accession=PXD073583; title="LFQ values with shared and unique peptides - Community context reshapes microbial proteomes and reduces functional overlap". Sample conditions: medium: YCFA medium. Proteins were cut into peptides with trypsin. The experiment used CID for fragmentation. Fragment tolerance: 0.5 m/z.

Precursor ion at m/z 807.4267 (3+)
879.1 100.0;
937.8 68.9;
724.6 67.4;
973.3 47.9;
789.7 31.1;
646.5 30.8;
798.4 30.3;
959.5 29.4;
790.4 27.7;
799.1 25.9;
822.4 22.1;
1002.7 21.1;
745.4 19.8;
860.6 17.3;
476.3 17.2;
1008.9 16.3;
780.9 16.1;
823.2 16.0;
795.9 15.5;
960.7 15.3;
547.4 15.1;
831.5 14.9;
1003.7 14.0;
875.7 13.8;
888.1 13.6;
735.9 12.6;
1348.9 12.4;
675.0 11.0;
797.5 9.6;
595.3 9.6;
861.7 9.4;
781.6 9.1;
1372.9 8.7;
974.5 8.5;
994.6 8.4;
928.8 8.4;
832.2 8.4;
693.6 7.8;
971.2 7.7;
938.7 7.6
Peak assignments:
y5	476.3
y6 +A	547.4
y7 +V	646.5
y9 +TL	860.6
b8	797.5
b12	1348.9
b12++	675.0
b13++ +V	724.6
b14++ +I	780.9
b15++ +T	831.5
b16++ +L	888.1
b17++ +V	937.8
b18++ +A	973.3
b19++ +A	1008.9
b6-H2O	595.3
b16-H2O++	879.1
y9 isotope	861.7
Putative peptide: [Gln->pyro-Glu]-QPLGHPLAMYEQVITLVAANSGK
Certainty: fairly high
Not ruled out: nothing close
Mods: cyclisation to pyroglutamate on the N-terminus
Molecular formula: C109H174N28O32S
Explained intensity: 56%
Cleavages seen: 9 of 22
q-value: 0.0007
Protein: ATP synthase subunit alpha (atpA, A0A1M6DXS7)
Position in protein: 513-535
Species: Butyrivibrio fibrisolvens
Precursor neutral mass: 2419.258 Da
Stretches of unproven order: Q1-A8, M9-Q12, N20-K23